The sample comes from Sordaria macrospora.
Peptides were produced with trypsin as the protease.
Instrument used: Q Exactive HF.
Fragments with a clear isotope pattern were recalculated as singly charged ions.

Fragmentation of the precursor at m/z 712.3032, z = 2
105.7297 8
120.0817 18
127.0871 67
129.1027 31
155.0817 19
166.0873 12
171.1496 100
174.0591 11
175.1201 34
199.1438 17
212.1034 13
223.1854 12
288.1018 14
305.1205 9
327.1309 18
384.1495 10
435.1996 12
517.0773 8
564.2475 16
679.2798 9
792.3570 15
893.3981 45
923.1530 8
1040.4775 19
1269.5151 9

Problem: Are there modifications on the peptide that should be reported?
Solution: None.

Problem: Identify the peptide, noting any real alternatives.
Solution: GPNDFTLDEMER 90%

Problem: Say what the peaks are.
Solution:
120.08 → F immonium
127.09 → a2
155.08 → b2
175.12 → y1
212.10 → internal PN
327.13 → internal PND
384.15 → b4
435.20 → y3
564.25 → y4
679.28 → y5
792.36 → y6
893.40 → y7
1040.48 → y8